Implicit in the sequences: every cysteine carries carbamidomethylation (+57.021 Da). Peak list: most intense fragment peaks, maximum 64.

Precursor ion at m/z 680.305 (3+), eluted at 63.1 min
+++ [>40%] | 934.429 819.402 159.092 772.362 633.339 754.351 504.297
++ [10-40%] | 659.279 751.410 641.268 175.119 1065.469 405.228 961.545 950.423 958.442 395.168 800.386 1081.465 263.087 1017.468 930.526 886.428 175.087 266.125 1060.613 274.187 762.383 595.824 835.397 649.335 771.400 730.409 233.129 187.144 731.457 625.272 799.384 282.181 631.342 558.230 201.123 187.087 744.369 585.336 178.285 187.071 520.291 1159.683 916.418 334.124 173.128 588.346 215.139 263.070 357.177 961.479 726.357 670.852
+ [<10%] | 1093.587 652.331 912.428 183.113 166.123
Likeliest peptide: AGHEYTLWM[Oxidation]DGEEVMVR
Reliability: firm
Other candidates: n/a
Modifications: oxidation on M9 | Matched intensity: 58% | Backbone bonds with an ion: 14 of 16 | Protein match: UPF0231 protein YacL (yacL, P0A8E6) | Protein's organism: Escherichia coli | Measured neutral mass: 2037.893 Da | Residues the ladder does not order: A1-H3
Peak identities:
175.119,y1
274.187,y2
405.228,y3
504.297,y4
633.339,y5
762.383,y6
819.402,y7
934.429,y8
1081.465,y9
266.125,b3
395.168,b4
558.230,b5
659.279,b6
772.362,b7
958.442,b8
744.369,y6-H2O
916.418,y8-H2O
1017.468,y9-CH4SO
625.272,y10-H2O++
641.268,b6-H2O
754.351,b7-H2O
187.071,internal GE
187.144,internal TL-CO
215.139,internal TL
263.070,internal M[Oxidation]D
334.124,internal WM[Oxidation]
159.092,immonium W

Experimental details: The sample material stems from Escherichia coli. The study develops and validates false-discovery-rate estimation for protein-protein interactions identified by crosslinking mass spectrometry in E. coli. In this dataset, complexes affinity-purified from E. coli K12 strains with endogenously SPA-tagged RpoB, NusG or YacL were crosslinked with the photoactivatable crosslinker sulfo-SDA. Crosslinked peptides were separated by size exclusion and acquired per fraction in duplicate injections to map the binding site of YacL on RNA polymerase. Recorded for this sample: run type: fraction series; strain: K12; material: affinity pull-down eluate from cell lysate; genotype: SPA-tagged nusG; treatment: anti-FLAG pull-down, bait NusG; extract: sulfo-SDA crosslinked tryptic peptides, peptide size exclusion fraction; fraction: SEC fraction 10. The digesting enzyme was trypsin. Data acquired on Orbitrap Fusion Lumos.